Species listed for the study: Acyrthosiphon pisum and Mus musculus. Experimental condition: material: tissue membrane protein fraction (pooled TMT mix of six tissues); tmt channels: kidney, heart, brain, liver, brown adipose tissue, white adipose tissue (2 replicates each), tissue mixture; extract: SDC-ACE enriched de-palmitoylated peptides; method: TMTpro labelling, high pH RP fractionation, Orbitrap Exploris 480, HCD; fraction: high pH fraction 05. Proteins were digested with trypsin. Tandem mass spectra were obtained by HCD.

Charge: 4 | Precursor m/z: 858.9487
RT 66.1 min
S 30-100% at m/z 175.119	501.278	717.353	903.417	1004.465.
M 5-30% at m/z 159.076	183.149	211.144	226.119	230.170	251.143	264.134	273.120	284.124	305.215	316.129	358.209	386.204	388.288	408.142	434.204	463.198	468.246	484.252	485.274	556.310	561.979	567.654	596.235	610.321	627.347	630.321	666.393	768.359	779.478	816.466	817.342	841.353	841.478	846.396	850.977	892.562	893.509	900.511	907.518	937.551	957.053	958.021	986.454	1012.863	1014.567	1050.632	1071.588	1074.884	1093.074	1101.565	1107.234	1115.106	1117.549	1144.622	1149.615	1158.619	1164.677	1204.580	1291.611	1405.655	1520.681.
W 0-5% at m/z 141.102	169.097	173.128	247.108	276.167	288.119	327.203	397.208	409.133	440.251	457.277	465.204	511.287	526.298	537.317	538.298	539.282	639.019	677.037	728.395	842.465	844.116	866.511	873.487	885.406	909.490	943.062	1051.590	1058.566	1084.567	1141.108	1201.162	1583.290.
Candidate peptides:
#1 IPADLRIISANGC[+57.0215]K[+304.2071]VDNSSLTGESEPQTR - 0.99
Chemical formula: C137[13C]7H243N41[15N]2O51S | Calculated monoisotopic mass: 3431.7639 Da | Mass error: +0.5 ppm | Explained intensity: 68% | Bonds covered: 22 of 28 | From protein: Sodium/potassium-transporting ATPase subunit alpha-1 (Atp1a1, Q8VDN2) | Neutral mass: 3431.766 Da | Residues whose order the peaks leave open: A3-D4, L5-R6, S9-A10, G12-K14, P26-Q27
Peak labels:
141.102	internal PA-CO
159.076	internal SA
169.097	internal PA
175.119	y(1)
183.149	a(2)
211.144	b(2)
226.119	internal PQ
251.143	y(4)++
273.120	internal SAN
276.167	y(2)
284.124	internal PAD
288.119	internal TGE
305.215	tag ion
386.204	internal ISAN
397.208	b(4)
484.252	y(4)-NH3
501.278	y(4)
630.321	y(5)
666.393	b(6)
717.353	y(6)
779.478	b(7)
846.396	y(7)
885.406	y(8)-H2O
892.562	b(8)
903.417	y(8)
907.518	b(14)++
957.053	b(15)++
986.454	y(9)-H2O
1004.465	y(9)
1012.863	y(25)+++
1014.567	b(16)++
1050.632	b(10)
1071.588	b(17)++
1074.884	y(27)+++
1107.234	y(28)+++
1115.106	b(18)++
1117.549	y(10)
1149.615	b(19)-H2O++
1158.619	b(19)++
1164.677	b(11)
1204.580	y(11)
1291.611	y(12)
1405.655	y(13)
1520.681	y(14)